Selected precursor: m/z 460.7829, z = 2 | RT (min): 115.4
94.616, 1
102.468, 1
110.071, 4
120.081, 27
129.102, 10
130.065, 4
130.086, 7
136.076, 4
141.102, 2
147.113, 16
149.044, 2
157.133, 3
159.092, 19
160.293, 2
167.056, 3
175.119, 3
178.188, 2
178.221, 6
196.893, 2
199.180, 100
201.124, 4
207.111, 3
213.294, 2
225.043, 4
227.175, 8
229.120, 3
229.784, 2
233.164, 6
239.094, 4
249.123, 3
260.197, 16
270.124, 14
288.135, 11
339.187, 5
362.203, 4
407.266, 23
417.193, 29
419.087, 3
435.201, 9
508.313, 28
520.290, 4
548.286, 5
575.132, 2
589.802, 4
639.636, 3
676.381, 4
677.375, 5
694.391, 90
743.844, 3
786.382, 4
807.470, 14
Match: LIWTFLK [fairly confident, 95%]; or LLWTFIK [doubtful, 5%]
The sequence fits with Ile and with Leu.
PTMs: none; Calculated mass: 919.5531 Da; Share of listed intensity explained: 81%; Stretches of unproven order: none
Identified fragments for the first candidate:
- immonium F, 120.081
- y1-18, 129.102
- y1-17, 130.086
- y1, 147.113
- immonium W, 159.092
- a2, 199.180
- b2, 227.175
- internal TF, 249.123
- y2, 260.197
- internal WT-18, 270.124
- internal WT, 288.135
- y5-17^2, 339.187
- y3, 407.266
- internal WTF-18, 417.193
- internal WTF, 435.201
- y4, 508.313
- internal IWTF, 548.286
- y5-18, 676.381
- y5, 694.391
- y6, 807.470

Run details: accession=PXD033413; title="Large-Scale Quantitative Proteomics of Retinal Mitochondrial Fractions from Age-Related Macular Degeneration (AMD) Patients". The biological material was derived from Homo sapiens. Sample details: material: retinal pigment epithelium, organelle-enriched fraction; clinical group: early AMD (Minnesota Grading System stage 2). Proteins were digested with trypsin. Spectra were acquired on Orbitrap Fusion Lumos.